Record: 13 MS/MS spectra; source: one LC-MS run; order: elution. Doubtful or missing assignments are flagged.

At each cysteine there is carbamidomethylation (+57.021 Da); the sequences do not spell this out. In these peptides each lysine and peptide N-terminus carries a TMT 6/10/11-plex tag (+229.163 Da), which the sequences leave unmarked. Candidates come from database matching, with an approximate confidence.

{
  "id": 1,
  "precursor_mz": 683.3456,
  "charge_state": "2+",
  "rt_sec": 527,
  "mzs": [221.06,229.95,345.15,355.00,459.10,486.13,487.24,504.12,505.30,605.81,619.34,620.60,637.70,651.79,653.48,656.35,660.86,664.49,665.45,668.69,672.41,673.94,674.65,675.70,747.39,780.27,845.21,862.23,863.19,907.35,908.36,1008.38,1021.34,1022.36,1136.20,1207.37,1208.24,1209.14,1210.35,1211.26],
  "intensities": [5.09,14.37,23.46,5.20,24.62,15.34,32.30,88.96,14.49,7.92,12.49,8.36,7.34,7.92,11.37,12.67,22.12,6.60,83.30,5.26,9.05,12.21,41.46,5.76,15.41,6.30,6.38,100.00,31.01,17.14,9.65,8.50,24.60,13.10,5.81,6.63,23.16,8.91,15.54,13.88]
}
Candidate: N(+0.98)NCQDQK
Match probability: 0.85
Alternatives: NN(+0.98)CQDQK (confidence 0.10)
These differ only in where the modification sits.
Species: Mus musculus
Ions assigned under the best match: 504.12: y2 +QK, 747.39: y4 +QD, 907.35: y5 +C, 1021.34: y6 +N, 345.15: b1 +N(+0.98), 459.10: b2 +N, 862.23: b5 +CQD, 486.13: y2-18, 487.24: y2-17, 845.21: b5-17, 619.34: y3 or b3, 674.65: prec-18(2+), 505.30: y2 iso1, 863.19: b5 iso1, 908.36: y5 iso1, 1022.36: y6 iso1

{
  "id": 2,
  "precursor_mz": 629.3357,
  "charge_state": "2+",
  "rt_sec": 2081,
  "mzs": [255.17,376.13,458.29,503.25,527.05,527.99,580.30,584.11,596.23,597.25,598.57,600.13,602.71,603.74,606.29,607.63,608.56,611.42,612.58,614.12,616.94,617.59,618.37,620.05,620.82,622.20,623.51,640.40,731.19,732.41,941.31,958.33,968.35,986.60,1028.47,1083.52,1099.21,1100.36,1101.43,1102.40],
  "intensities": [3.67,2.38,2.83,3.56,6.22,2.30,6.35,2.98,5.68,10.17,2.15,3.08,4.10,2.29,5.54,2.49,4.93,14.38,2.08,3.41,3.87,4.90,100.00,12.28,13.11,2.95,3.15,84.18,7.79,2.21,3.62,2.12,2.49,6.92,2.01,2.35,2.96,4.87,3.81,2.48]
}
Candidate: SGEDLPSAPR
Match probability: 0.99
Ions assigned: 640.40: y6, 941.31: y9 +GED, 503.25: b3 +SGE, 618.37: b4 +D, 731.19: b5 +L, 986.60: b8 +PSA, 1083.52: b9 +P, 600.13: b4-18, 968.35: b8-18, 620.05: prec-18(2+)

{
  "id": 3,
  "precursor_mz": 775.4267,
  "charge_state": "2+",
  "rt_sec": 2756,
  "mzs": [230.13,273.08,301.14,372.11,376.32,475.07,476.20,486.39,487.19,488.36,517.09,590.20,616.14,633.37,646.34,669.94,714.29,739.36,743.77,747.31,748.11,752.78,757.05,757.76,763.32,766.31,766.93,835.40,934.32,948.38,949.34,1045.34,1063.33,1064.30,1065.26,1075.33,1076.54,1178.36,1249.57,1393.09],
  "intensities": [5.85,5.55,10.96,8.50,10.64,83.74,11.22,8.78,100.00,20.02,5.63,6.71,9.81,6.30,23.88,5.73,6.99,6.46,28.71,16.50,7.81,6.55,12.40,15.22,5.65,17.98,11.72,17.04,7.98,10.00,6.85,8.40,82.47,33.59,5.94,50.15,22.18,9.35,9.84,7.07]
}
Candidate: AAN(+0.98)EVSSADVK
Match probability: 0.98
Ions assigned: 376.32: y1 +K, 475.07: y2 +V, 590.20: y3 +D, 835.40: y6 +SSA, 934.32: y7 +V, 1063.33: y8 +E, 1178.36: y9 +N(+0.98), 1249.57: y10 +A, 301.14: b1 +A, 372.11: b2 +A, 487.19: b3 +N(+0.98), 616.14: b4 +E, 1075.33: b9, 1045.34: y8-18, 273.08: a1, 766.31: prec-18(2+), 476.20: y2 iso1, 488.36: b3 iso1, 1064.30: y8 iso1

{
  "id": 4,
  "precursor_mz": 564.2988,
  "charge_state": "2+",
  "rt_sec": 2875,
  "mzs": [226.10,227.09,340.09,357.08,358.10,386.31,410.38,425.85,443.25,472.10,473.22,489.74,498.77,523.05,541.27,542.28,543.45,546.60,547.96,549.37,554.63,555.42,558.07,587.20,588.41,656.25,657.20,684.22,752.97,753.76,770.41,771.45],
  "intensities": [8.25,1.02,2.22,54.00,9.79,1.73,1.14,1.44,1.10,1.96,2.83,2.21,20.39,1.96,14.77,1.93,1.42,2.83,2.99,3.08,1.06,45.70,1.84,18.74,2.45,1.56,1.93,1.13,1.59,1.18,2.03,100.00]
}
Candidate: AN(+0.98)GNPSPQL
Match probability: 0.70
Alternatives: ANGN(+0.98)PSPQL (confidence 0.30)
These differ only in where the modification sits.
Ions assigned under the best match: 357.08: y3 +PQL, 541.27: y5 +PS, 473.22: b3 +AN(+0.98)G, 587.20: b4 +N, 771.45: b6 +PS, 340.09: y3-17, 555.42: prec-18(2+), 358.10: y3 iso1, 542.28: y5 iso1

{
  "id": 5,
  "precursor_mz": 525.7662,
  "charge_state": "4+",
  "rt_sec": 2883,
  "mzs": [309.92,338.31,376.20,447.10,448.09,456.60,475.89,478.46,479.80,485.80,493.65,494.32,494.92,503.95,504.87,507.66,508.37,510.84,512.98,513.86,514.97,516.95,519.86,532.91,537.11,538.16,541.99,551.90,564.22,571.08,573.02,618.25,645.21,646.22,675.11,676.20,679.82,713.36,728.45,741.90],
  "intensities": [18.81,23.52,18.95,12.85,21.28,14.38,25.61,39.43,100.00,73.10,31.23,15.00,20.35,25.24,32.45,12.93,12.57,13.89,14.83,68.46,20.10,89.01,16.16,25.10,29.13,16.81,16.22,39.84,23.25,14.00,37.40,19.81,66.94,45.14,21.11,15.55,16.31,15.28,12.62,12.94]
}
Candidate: TDGAAPNVAPSDVGGGGGTNR picked at isotope +1
Match probability: 0.50
Alternatives: another sequence or form (confidence 0.50)
Ions assigned: 447.10: y4, 503.95: y5 +G, 618.25: y7 +GG, 675.11: y8 +G, 537.11: y12(2+), 573.02: y13(2+) +A, 645.21: b5

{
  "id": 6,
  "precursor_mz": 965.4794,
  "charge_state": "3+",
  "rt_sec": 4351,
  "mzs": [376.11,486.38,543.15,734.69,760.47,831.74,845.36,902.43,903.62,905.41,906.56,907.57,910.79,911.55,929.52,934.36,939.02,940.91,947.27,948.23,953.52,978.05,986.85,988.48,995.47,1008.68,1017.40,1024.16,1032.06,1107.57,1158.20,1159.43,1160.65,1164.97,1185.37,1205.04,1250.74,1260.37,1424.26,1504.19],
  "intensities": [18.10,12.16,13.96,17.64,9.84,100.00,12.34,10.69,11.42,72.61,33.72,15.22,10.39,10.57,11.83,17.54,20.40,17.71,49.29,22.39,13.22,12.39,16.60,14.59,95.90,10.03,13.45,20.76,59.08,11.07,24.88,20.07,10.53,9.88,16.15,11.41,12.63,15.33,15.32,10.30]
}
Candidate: QQGPPPAPANDSDNEEDAPASSLK picked at isotope +1
Match probability: 0.85
Alternatives: another sequence or form (confidence 0.15)
Species: Mus musculus
Ions assigned: 376.11: y1 +K, 831.74: y6, 902.43: y7 +A, 1017.40: y8 +D, 910.79: y15(2+), 1205.04: y22(2+), 486.38: b2 +QQ, 543.15: b3 +G, 905.41: b7, 939.02: b16(2+), 1032.06: b18(2+) +DA, 1250.74: b23-18(2+), 906.56: b7 iso1

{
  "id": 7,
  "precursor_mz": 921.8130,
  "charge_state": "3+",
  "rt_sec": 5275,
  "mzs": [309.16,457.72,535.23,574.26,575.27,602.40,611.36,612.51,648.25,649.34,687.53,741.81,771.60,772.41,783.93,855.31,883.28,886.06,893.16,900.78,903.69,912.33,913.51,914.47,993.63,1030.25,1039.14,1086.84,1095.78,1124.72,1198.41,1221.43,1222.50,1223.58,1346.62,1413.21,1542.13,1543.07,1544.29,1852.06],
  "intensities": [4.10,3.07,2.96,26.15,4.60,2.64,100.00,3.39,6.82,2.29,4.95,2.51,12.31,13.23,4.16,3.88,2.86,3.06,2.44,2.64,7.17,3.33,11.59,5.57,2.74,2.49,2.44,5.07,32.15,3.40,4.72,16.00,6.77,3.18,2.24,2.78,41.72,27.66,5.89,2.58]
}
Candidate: ENGPVESQQSQEPPNPELPTK
Match probability: 0.90
Species: Mus musculus
Ions assigned: 574.26: y3 +PTK, 687.53: y4 +L, 913.51: y6 +PE, 1124.72: y8 +PN, 1221.43: y9 +P, 611.36: y9(2+), 855.31: b6, 1198.41: b9 +SQQ, 771.60: b12(2+) +SQE, 1039.14: b17(2+), 1095.78: b18(2+) +L, 575.27: y3 iso1, 914.47: y6 iso1, 1222.50: y9 iso1

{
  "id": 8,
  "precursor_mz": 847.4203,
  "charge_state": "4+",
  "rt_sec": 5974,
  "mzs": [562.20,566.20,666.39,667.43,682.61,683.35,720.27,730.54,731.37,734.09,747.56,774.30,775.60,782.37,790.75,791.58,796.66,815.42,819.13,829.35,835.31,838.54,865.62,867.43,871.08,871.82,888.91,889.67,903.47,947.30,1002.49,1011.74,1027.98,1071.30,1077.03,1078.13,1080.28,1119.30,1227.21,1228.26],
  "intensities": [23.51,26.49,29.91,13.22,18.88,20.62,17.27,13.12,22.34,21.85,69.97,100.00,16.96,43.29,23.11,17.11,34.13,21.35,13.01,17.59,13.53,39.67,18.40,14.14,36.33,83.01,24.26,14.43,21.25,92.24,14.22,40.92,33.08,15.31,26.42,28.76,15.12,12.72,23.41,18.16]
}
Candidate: EESYESSGEHESLTMESLKPDEGK picked at isotope +1
Match probability: 0.99
Species: Mus musculus
Ions assigned: 562.20: y3 +EGK, 774.30: y5 +PD, 566.20: y6(2+) +K, 666.39: y8(2+) +SL, 796.66: y10(2+) +ME, 903.47: y12(2+) +LT, 947.30: y13(2+) +S, 1011.74: y14(2+) +E, 867.43: b5, 682.61: b10(2+), 747.56: b11(2+) +E, 790.75: b12(2+) +S, 1027.98: b16(2+), 838.54: b13-18(2+), 888.91: b14-18(2+), 720.27: b4-18 or y15(3+), 1071.30: b17(2+) or y15-18(2+), 1080.28: y15(2+) or b8-18

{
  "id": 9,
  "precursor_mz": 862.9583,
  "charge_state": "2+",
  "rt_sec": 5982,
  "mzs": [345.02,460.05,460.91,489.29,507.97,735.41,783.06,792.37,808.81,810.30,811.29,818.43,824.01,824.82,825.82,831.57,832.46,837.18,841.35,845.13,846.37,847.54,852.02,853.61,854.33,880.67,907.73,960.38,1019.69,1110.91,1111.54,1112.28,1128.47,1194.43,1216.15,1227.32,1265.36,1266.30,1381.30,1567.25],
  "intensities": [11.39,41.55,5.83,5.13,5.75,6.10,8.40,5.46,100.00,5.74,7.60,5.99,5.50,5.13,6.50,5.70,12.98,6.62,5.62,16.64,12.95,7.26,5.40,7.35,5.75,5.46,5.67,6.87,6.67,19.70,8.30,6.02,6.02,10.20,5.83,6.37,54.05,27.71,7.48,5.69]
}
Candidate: DN(+0.98)AGAATEEFIK
Match probability: 0.95
Ions assigned: 489.29: y2 +IK, 1194.43: y9, 1265.36: y10 +A, 345.02: b1 +D, 460.05: b2 +N(+0.98), 960.38: b8, 460.91: b2 iso1, 1266.30: y10 iso1

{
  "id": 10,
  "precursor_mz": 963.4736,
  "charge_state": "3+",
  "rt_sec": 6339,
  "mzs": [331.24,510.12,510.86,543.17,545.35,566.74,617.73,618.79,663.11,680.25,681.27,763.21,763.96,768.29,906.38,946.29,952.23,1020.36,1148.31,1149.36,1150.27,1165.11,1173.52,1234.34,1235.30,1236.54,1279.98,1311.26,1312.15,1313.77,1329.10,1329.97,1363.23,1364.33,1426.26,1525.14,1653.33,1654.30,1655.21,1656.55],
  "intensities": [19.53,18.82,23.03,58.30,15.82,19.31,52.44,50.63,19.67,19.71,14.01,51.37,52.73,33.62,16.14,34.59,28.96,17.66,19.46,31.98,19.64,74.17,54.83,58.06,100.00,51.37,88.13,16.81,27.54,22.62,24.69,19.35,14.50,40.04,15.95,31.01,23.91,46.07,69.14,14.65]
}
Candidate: YAAQENLEYNVEPQEISHPDVGR picked at isotope +1
Match probability: 0.30
Alternatives: YAAQEN(+0.98)LEYNVEPQEISHPDVGR (confidence 0.20); YAAQENLEYN(+0.98)VEPQEISHPDVGR (confidence 0.20); YAAQ(+0.98)ENLEYNVEPQEISHPDVGR (confidence 0.05); another sequence or form (confidence 0.25)
Ions assigned under the best match: 331.24: y3 +VGR, 543.17: y5 +PD, 680.25: y6 +H, 1234.34: y11, 617.73: y11(2+), 906.38: b6, 510.12: b7(2+) +L, 1148.31: b8 +E, 763.21: b11(2+) +YNV, 1173.52: b18(2+), 1329.10: b21(2+) +PDV, 663.11: b4 or y6-17

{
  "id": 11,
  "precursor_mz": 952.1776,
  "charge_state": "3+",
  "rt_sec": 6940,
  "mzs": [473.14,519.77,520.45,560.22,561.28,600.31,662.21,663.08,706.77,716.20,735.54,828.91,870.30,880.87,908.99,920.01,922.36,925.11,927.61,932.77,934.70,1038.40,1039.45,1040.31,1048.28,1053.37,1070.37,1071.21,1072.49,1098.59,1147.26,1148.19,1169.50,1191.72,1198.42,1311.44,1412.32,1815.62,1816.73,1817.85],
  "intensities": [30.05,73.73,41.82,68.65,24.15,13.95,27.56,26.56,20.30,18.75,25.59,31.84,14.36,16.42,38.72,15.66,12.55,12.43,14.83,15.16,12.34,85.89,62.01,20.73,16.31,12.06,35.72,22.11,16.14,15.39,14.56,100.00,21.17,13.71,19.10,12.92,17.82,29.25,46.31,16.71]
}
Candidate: SPGLSQ(+0.98)ATVVTAAGDACPPQGVSPK
Match probability: 0.25
Alternatives: SPGLSQATVVTAAGDACPPQ(+0.98)GVSPK (confidence 0.05); SPGLSQATVVTAAGDACPPQGVSPK picked at isotope +1 (confidence 0.05); another sequence or form (confidence 0.65)
Ions assigned under the best match: 473.14: y2 +PK, 560.22: y3 +S, 716.20: y5 +GV, 1038.40: y8 +PPQ, 519.77: y8(2+), 1198.42: y9 +C, 735.54: b14(2+), 828.91: b16(2+) +DA, 1816.73: b17 +C, 908.99: b17(2+), 1070.37: b20(2+) +PPQ, 1098.59: b21(2+) +G, 1148.19: b22(2+) +V, 1191.72: b23(2+) +S, 932.77: y17-18(2+), 1053.37: b9-18, 561.28: y3 iso1, 1039.45: y8 iso1, 1817.85: b17 iso1

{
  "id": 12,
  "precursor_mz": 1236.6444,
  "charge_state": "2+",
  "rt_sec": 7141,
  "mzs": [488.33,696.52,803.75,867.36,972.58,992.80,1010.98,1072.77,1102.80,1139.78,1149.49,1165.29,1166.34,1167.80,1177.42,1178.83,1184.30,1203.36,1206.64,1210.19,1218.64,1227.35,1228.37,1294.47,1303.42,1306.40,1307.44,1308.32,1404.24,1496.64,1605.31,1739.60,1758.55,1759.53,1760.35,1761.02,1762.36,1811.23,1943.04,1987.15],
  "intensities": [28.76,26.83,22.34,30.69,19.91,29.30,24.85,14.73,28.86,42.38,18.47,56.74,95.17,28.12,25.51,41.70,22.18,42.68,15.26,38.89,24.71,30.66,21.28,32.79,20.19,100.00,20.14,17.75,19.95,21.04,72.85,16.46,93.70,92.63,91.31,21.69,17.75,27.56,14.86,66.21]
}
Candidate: QEPEPGPNVEPSFTPPAVPPR picked at isotope +1
Match probability: 0.55
Alternatives: another sequence or form (confidence 0.45)
Ions assigned: 1165.29: y11, 1294.47: y12 +E, 1758.55: y17, 992.80: y19(2+) +PE, 867.36: b6, 1177.42: b9 +PNV, 1306.40: b10 +E, 1149.49: a9, 1227.35: prec-18(2+), 1307.44: b10 iso1, 1759.53: y17 iso1

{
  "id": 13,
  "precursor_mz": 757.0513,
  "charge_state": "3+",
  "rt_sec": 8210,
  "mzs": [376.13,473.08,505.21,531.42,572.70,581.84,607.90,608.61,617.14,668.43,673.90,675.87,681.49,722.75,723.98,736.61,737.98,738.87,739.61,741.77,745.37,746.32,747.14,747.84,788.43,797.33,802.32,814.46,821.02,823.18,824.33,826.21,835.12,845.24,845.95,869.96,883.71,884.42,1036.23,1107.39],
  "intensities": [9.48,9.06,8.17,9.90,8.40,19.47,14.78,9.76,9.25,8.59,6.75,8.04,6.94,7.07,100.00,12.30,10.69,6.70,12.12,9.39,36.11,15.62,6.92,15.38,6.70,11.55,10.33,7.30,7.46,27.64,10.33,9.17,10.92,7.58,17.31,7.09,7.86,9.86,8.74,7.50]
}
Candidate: AVQ(+0.98)LYQQTANVFENEER
Match probability: 0.40
Alternatives: AVQLYQ(+0.98)QTANVFENEER (confidence 0.15); AVQLYQQ(+0.98)TANVFENEER (confidence 0.10); another sequence or form (confidence 0.35)
These differ only in where the modification sits.
Ions assigned under the best match: 823.18: y6, 1107.39: y9 +ANV, 814.46: y13(2+), 531.42: b7(2+), 581.84: b8(2+) +T, 723.98: b11(2+) +ANV, 797.33: b12(2+) +F, 608.61: b9-18(2+), 824.33: y6 iso1

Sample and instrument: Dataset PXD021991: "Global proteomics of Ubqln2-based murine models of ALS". Species in the dataset: Homo sapiens and Mus musculus. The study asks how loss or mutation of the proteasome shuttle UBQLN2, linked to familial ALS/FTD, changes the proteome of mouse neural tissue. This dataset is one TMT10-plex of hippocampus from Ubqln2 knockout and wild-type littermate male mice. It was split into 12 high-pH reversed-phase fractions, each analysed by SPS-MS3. Urea lysis, reduction/alkylation, methanol-chloroform precipitation, LysC/trypsin digestion, TMT10-plex labelling, basic-pH reversed-phase fractionation (12 fractions), nanoLC C18 with SPS-MS3 on an Orbitrap Fusion. Conditions of this sample: material: hippocampus; tmt channels: Ubqln2 knockout and wild type littermates mixed; method: TMT10-plex SPS-MS3, Orbitrap Fusion; fraction: 6. Cleaved with trypsin. Which fragmentation method? CID. Fragment m/z values are accurate only to about 0.5.